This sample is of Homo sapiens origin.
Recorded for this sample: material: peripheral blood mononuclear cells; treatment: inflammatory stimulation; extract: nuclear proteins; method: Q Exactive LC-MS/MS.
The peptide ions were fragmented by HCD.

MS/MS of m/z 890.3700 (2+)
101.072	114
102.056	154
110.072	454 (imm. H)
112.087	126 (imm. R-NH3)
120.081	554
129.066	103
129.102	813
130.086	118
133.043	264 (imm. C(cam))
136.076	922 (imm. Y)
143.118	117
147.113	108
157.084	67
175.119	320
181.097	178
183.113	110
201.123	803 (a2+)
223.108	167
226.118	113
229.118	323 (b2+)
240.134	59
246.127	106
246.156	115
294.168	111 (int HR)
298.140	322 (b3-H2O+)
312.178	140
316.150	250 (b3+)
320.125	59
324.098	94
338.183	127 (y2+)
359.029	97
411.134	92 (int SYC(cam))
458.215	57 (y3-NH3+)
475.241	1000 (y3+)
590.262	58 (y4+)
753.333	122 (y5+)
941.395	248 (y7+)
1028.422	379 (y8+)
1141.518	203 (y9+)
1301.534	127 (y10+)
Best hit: DLSYC(cam)LSGMYDHRY (90%)
Elemental formula: C77H110N20O25S2
Theoretical neutral mass: 1778.7392 Da
Backbone bonds with an ion: 10 of 13
From protein: Heterogeneous nuclear ribonucleoprotein F (HNRNPF, P52597)
Measured neutral mass: 1778.725 Da
Residues whose order the peaks leave open: D1-L2, G8-M9, R13-Y14